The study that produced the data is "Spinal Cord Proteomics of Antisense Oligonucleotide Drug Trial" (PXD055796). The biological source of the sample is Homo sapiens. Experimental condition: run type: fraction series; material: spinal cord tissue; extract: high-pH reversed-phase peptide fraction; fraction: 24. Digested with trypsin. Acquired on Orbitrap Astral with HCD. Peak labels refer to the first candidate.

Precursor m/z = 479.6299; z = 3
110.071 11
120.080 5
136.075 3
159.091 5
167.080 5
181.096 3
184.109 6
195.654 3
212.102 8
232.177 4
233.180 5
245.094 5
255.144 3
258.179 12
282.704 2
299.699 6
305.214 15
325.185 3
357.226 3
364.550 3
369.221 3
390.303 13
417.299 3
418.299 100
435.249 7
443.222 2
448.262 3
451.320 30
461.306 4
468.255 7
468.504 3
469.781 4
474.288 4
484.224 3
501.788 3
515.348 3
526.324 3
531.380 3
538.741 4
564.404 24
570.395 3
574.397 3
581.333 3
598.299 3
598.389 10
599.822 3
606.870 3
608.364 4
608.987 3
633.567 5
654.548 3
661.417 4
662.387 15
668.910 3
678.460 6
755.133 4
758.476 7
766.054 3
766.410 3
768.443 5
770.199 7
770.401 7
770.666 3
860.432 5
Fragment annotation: 451.32 is y1 +K[TMTpro], 564.40 is y2 +L, 282.70 is y2++, 418.30 is b1 +[TMTpro]-L, 515.35 is b2 +P, 662.39 is b3 +M[Oxidation], 661.42 is y3-NH3, 758.48 is y4-NH3, 501.79 is y6-NH3++, 598.39 is b3-CH4SO, 390.30 is a1, 184.11 is int. PN-CO, 212.10 is int. PN, 245.09 is int. PM[Oxidation], 325.19 is int. PNL, 305.21 is cleaved tag
Ranking:
1. [TMTpro]-LPM[Oxidation]PNLK[TMTpro] | near certain, 99%
PTMs: a TMTpro tag on the N-terminus, oxidation on M3 and a TMTpro tag on K7 | Calculated monoisotopic mass: 1435.8718 Da | Error: -2.7 ppm | Share of listed intensity explained: 55% | Bond coverage: 5 of 6 | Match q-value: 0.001 | From protein: Methanethiol oxidase (SELENBP1, Q13228) | Position in protein: 63-69 | Order taken from the database: P4-N5